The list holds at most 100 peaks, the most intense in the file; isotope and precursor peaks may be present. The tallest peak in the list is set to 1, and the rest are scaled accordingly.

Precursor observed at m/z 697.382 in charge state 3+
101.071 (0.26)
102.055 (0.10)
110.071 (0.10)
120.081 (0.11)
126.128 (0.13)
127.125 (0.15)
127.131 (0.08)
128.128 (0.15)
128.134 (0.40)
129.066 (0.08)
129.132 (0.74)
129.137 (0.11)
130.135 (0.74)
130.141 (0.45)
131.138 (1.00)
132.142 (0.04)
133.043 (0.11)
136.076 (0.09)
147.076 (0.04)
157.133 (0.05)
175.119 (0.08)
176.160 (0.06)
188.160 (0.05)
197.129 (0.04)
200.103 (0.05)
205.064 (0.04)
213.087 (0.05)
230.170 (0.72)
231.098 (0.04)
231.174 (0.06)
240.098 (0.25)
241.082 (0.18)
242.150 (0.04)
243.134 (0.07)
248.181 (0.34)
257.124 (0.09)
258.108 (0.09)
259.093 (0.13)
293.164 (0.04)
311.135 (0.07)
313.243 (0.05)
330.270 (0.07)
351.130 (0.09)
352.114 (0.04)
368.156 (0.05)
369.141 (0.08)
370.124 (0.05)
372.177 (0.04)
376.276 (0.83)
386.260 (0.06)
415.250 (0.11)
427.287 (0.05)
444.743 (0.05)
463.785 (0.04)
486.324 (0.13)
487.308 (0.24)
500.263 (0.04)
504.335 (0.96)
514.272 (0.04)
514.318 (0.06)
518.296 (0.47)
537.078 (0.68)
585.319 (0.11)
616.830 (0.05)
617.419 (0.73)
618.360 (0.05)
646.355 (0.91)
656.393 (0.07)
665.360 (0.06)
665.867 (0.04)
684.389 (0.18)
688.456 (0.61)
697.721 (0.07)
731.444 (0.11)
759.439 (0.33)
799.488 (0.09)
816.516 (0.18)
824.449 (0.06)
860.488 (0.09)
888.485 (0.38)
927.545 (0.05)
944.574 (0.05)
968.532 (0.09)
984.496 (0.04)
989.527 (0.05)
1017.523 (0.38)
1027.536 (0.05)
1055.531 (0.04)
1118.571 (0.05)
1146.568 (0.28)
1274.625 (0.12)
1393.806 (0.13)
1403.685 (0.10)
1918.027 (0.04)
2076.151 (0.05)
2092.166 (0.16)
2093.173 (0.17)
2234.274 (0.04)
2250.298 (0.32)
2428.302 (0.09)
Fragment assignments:
ion	m/z
tag reporter	131.138
y2	504.335
b3	646.355
y1	376.276
tag reporter	129.132
tag reporter	130.135
y3	617.419
cleaved tag	230.170
y4	688.456
b2	518.296
tag reporter	130.141
tag reporter	128.134
b5	888.485
b6	1017.523
b4	759.439
b7	1146.568
imm. Q	101.071
int EQ-H2O	240.098
y2-NH3	487.308
y5	816.516
int EE-H2O	241.082
tag reporter	127.125
tag reporter	128.128
tag reporter	126.128
y2-H2O	486.324
int EE	259.093
b8	1274.625
tag reporter	129.137
a4	731.444
a1	133.043
imm. E	102.055
int EQ	258.108
a5	860.488
y5-NH3	799.488
int QQ	257.124
tag reporter	127.131
int LE	243.134
cleaved tag+i	231.174
y6-NH3	927.545
a6	989.527
b5^2	444.743
y6	944.574
a3	618.360
int QA	200.103
a7	1118.571
b6-H2O^2	500.263
tag reporter+i	132.142
int QL	242.150
int EE-CO	231.098
int LEE	372.177
Best hit: C[Carbamidomethyl]K[TMT6plex]QLEEEQQALQK[TMT6plex]
Confidence in the match: 0.99
Mods: carbamidomethylation on C1, a TMT 6/10/11-plex tag on K2 and a TMT 6/10/11-plex tag on K13
Calculated mass: 2089.1243 Da
Backbone bonds with an ion: 11 of 12
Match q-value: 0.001
Measured neutral mass: 2089.124 Da

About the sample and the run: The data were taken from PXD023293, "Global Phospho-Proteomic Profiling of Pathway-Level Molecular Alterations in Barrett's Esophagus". Sample organism: Homo sapiens. Conditions of this sample: material: esophageal biopsy; multiplexed: Barrett's esophagus, paired adjacent normal and non-Barrett's control biopsies. The digesting enzyme was trypsin. For these measurements the instrument was Q Exactive HF-X. Fragment m/z values are singly charged equivalents where a charge could be assigned, and as recorded otherwise.